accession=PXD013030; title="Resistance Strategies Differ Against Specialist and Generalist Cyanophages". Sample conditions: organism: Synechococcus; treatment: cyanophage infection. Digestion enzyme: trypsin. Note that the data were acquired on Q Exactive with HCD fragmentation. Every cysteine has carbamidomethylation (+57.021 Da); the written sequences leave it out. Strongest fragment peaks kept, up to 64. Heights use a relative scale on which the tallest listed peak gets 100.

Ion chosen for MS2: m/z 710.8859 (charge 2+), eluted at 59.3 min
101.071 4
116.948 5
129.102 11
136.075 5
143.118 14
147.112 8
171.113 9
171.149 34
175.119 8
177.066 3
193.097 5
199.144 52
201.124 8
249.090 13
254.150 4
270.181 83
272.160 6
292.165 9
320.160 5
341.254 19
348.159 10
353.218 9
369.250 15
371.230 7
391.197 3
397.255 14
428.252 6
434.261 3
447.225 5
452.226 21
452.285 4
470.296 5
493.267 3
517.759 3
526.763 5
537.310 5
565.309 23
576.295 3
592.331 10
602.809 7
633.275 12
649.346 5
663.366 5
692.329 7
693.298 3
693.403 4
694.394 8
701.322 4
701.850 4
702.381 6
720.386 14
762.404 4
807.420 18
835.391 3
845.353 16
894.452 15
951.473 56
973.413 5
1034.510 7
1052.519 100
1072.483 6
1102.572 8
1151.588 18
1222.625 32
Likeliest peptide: VVAVTGSSGAGTSTVK
Confidence: confident
Elemental formula: C59H105N17O23 | Precursor error: +0.2 ppm | Bond coverage: 11 of 15 | Observed mass: 1419.757 Da | Residues the ladder does not order: G11-T12, S13-V15
Identified fragments:
101.071 4 n/a
116.948 5 n/a
129.102 11 y1-H2O
136.075 5 n/a
143.118 14 internal-VA-CO
147.112 8 y1
171.113 9 internal-VA
171.149 34 a2
175.119 8 n/a
177.066 3 n/a
193.097 5 n/a
199.144 52 b2
201.124 8 internal-VT
249.090 13 n/a
254.150 4 internal-AVT-H2O
270.181 83 b3
272.160 6 internal-AVT
292.165 9 n/a
320.160 5 n/a
341.254 19 a4
348.159 10 n/a
353.218 9 n/a
369.250 15 b4
371.230 7 internal-VAVT
391.197 3 n/a
397.255 14 n/a
428.252 6 n/a
434.261 3 y4
447.225 5 n/a
452.226 21 n/a
452.285 4 b5-H2O
470.296 5 b5
493.267 3 n/a
517.759 3 y12-H2O²⁺
526.763 5 y12²⁺
537.310 5 n/a
565.309 23 n/a
576.295 3 y13²⁺
592.331 10 y6
602.809 7 y14-H2O²⁺
633.275 12 n/a
649.346 5 n/a
663.366 5 y7
692.329 7 n/a
693.298 3 n/a
693.403 4 n/a
694.394 8 n/a
701.322 4 n/a
701.850 4 n/a
702.381 6 n/a
720.386 14 y8
762.404 4 n/a
807.420 18 y9
835.391 3 n/a
845.353 16 n/a
894.452 15 y10
951.473 56 y11
973.413 5 n/a
1034.510 7 y12-H2O
1052.519 100 y12
1072.483 6 n/a
1102.572 8 n/a
1151.588 18 y13
1222.625 32 y14